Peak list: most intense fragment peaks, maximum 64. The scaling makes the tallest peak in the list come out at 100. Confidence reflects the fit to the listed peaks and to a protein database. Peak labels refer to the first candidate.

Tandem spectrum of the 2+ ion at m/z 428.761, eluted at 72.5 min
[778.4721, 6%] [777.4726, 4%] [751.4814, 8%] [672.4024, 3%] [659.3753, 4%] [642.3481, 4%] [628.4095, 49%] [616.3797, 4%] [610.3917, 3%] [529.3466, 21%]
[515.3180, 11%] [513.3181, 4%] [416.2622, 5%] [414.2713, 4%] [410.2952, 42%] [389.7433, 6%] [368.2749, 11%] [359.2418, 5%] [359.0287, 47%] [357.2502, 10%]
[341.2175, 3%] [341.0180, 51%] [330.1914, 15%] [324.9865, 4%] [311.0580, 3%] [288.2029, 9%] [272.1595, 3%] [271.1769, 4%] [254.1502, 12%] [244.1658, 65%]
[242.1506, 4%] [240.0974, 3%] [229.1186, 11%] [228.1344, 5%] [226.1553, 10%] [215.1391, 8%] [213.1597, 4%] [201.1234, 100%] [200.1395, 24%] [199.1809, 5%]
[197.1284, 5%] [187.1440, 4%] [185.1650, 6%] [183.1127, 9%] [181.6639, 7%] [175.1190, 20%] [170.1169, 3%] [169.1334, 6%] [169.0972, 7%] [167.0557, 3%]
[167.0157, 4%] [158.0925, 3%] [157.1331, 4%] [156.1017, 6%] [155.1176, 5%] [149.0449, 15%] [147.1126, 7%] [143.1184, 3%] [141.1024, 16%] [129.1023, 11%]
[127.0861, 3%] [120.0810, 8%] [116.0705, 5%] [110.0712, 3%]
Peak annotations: {"201.1234": "a2", "244.1658": "y2", "628.4095": "y6", "254.1502": "int(LTG-18)", "229.1186": "b2", "129.1023": "y1-18", "515.3180": "y5", "226.1553": "y2-18", "357.2502": "y3", "147.1126": "y1", "414.2713": "y4", "272.1595": "int(LTG)", "610.3917": "y6-18"}
Suggested sequence: DILTGIPK, 99%
Modified residues: none; Calculated monoisotopic mass: 855.5066 Da; Cleavages seen: 6 of 7; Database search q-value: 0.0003; Source protein: Probable conserved lipoprotein LppZ (lppZ, I6Y293); Species: Mycobacterium tuberculosis; Precursor neutral mass: 855.507 Da

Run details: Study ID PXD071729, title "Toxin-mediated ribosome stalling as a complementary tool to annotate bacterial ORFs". The sample is from Mycobacterium tuberculosis H37Rv. enzyme=trypsin. The mass spectrometer used for acquisition was Orbitrap Eclipse.